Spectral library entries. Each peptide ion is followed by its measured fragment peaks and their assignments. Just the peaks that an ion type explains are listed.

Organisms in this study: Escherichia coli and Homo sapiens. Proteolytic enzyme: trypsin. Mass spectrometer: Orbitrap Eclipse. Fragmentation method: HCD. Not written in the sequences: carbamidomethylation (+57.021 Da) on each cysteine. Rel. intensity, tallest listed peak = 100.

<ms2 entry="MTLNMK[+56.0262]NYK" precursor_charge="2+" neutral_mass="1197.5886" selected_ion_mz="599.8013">
<m_z>86.096 104.053 129.102 136.076 147.113 205.101 215.085 233.095 424.219 608.340 739.380 853.423 966.506 1067.553</m_z>
<y>88.1 35.1 47.2 44.0 28.5 61.4 42.0 45.2 33.3 39.5 46.4 100.0 84.2 42.6</y>
<label>"Imm-L/I" "Imm-M" "y1-H2O" "Imm-Y" "y1" "a2" "b2-H2O" "b2" "y3" "y4" "y5" "y6" "y7" "y8"</label>
</ms2>
Conf.: 0.90

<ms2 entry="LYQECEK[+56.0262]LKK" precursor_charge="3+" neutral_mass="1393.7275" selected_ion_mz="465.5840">
<m_z>102.055 129.102 130.086 136.076 147.113 249.160 275.208 277.155 292.129 388.292 431.247 474.202 486.762 550.793 551.287 559.798 572.413 641.330 861.486 990.527</m_z>
<y>7.5 48.5 14.6 100.0 28.2 51.2 14.3 10.4 12.3 8.2 8.9 8.7 9.4 27.6 59.3 9.5 10.3 26.2 17.2 25.4</y>
<label>"Imm-E" "y1-H2O" "y1-NH3" "Imm-Y" "y1" "a2" "y2" "b2" "internal YQ" "y3" "y6^2+" "internal CEK[+56.0262]" "y7-H2O^2+" "y8-H2O^2+" "y8-NH3^2+" "y8^2+" "y4" "y9^2+" "y6" "y7"</label>
</ms2>
Conf.: 0.90